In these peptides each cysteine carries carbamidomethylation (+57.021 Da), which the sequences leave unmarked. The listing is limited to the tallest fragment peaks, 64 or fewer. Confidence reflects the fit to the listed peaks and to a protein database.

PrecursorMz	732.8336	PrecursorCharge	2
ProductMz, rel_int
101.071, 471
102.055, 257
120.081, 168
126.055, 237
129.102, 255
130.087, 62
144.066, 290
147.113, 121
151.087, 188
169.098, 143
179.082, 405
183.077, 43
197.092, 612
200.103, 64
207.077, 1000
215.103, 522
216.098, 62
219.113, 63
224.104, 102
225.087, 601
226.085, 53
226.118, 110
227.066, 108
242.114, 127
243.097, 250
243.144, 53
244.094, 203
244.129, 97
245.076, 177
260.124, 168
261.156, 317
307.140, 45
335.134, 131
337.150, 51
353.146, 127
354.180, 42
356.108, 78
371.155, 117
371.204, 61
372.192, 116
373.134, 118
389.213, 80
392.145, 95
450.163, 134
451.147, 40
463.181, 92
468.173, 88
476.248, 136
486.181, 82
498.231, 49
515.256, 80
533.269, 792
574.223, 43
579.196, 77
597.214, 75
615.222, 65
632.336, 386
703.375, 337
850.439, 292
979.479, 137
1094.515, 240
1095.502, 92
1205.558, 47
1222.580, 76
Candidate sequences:
#1 (ac)-EAQDEFAVGSQNK | 0.50
#2 other | 0.50
Interpreted peaks: imm Q 101.071, imm E 102.055, imm F 120.081, y1-H2O 129.102, y1-NH3 130.087, a1 144.066, y1 147.113, internal AQ 200.103, a2 215.103, internal SQ 216.098, internal FA 219.113, b2-H2O 225.087, internal DE-H2O 227.066, b2 243.097, y2-H2O 243.144, internal QD 244.094, y2-NH3 244.129, internal DE 245.076, y2 261.156, b3-H2O 353.146, b3 371.155, y3-H2O 371.204, y3-NH3 372.192, internal QDE 373.134, y3 389.213, internal DEF 392.145, internal DEFA 463.181, b4-H2O 468.173, y4 476.248, b4 486.181, y5-H2O 515.256, y5 533.269, b5-H2O 597.214, b5 615.222, y6 632.336, y7 703.375, y8 850.439, y9 979.479, y10 1094.515, y11-NH3 1205.558, y11 1222.580

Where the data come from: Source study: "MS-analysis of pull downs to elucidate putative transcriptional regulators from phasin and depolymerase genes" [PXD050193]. The biological source of the sample is Cupriavidus necator H16. Conditions of this sample: strain: Re2058/pCB113 (derived from H16); material: promoter pull-down eluate from crude protein extract; medium: mineral salts medium with canola oil and urea; treatment: promoter DNA pull-down. Digested with trypsin. The mass spectrometer was Q Exactive HF. Charge deconvolution was applied to those fragments whose charge was readable.